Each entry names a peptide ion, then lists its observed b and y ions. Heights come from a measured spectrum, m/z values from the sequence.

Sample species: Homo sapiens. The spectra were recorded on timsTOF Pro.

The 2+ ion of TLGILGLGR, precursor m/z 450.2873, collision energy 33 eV
272.160 65 b3
402.246 16 y4
498.329 19 b5
515.330 21 y5
628.414 19 y6
668.434 10 b7
685.436 100 y7
798.520 15 y8

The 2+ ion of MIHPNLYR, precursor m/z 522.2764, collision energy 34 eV
382.191 44 b3
451.266 54 y3
565.309 18 y4
593.286 20 b5
662.362 100 y5
706.370 16 b6
799.421 35 y6

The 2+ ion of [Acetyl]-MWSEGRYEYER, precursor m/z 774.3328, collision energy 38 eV
304.162 100 y2
360.138 92 b2
467.225 77 y3
596.267 92 y4
759.331 95 y5
789.335 28 b6
1244.504 30 b9

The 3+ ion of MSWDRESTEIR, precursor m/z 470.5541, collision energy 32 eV
288.203 100 y2
417.246 74 y3
503.252 65 y8(2+)
518.293 50 y4
596.291 96 y9(2+)
605.325 57 y5
639.807 64 y10(2+)
734.368 46 y6
993.409 30 b8

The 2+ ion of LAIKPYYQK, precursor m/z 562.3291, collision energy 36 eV
298.213 100 b3
438.235 80 y3
523.360 98 b5
601.298 90 y4
686.424 83 b6
698.351 11 y5
826.446 26 y6
939.530 46 y7
1010.567 63 y8

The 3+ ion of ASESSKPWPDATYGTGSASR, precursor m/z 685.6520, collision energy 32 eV
477.242 26 y5
543.247 50 y11(2+)
578.289 12 y6
578.767 37 b11(2+)
629.291 40 b12(2+)
635.311 100 y7
733.339 45 y14(2+)
797.386 10 y15(2+)
798.374 15 y8
840.902 44 y16(2+)
873.410 25 b8
899.422 9 y9
948.940 35 y18(2+)
1156.527 25 b11
1257.575 4 b12

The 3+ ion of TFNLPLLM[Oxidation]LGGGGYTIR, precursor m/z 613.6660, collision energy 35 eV
476.250 8 b4
573.303 89 b5
609.336 50 y5
686.387 100 b6
799.471 52 b7
893.484 21 y9
1040.519 72 y10
1153.603 82 y11

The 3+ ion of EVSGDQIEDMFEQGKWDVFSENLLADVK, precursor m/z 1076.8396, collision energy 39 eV
373.172 78 b4
488.199 100 b5
494.769 64 y9(2+)
545.329 9 y5
616.257 81 b6
729.341 38 b7
860.949 50 y15(2+)
924.978 52 y16(2+)
973.411 51 b9
988.531 76 y9
1047.460 82 b18(2+)
1128.554 81 y19(2+)
1135.599 69 y10
1250.589 76 y21(2+)
1349.695 48 y12
1500.700 32 y26(2+)
1508.621 18 b13

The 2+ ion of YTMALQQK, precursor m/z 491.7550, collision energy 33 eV
275.171 74 y2
403.230 24 y3
516.314 90 y4
587.351 90 y5
718.392 62 y6
819.439 100 y7

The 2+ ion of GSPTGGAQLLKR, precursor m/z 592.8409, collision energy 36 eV
343.161 84 b4
416.298 46 y3
529.382 35 y4
657.441 68 y5
728.478 78 y6
785.499 41 y7
842.521 100 y8
943.568 35 y9
1040.621 31 y10

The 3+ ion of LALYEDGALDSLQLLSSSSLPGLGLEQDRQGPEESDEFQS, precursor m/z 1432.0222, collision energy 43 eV
234.108 43 y2
705.345 39 b6
712.278 31 y6
762.316 51 y13(2+)
833.404 39 b8
841.321 45 y7
975.919 47 y17(2+)
1061.515 18 b10
1067.416 19 y9
1109.498 100 y20(2+)
1124.438 39 y10
1166.040 13 y21(2+)
1209.556 31 y22(2+)
1253.072 67 y23(2+)
1261.631 5 b12
1296.589 46 y24(2+)
1502.774 25 b14
1585.814 63 b30(2+)

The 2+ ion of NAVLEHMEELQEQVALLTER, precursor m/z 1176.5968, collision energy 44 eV
518.293 70 y4
527.282 30 b5
664.341 100 b6
702.414 77 y6
929.541 51 y8

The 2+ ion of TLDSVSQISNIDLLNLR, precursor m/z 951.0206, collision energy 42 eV
402.246 100 y3
417.198 78 b4
515.330 74 y4
603.298 90 b6
731.357 38 b7
743.441 93 y6
844.441 63 b8
856.525 74 y7
970.568 91 y8
1057.600 62 y9
1158.600 23 b11
1170.684 28 y10
1273.627 75 b12
1298.743 49 y11
1385.775 93 y12
1386.711 78 b13

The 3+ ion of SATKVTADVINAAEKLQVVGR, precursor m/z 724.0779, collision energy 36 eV
232.140 57 y2
388.219 25 b4
430.277 31 y4
437.237 53 b9(2+)
464.782 42 y8(2+)
487.287 29 b5
535.819 42 y10(2+)
550.801 35 b11(2+)
558.336 33 y5
586.320 66 b12(2+)
588.335 33 b6
592.841 100 y11(2+)
649.383 52 y12(2+)
659.372 6 b7
671.420 38 y6
686.359 27 b14(2+)
756.431 27 y14(2+)
774.399 40 b8
791.949 70 y15(2+)
799.515 26 y7
806.949 44 b16(2+)
842.473 37 y16(2+)
873.468 4 b9
892.007 38 y17(2+)
920.512 35 b18(2+)
928.557 39 y8
956.055 26 y18(2+)
986.552 47 b10
999.595 34 y9
1184.675 22 y11
1297.759 26 y12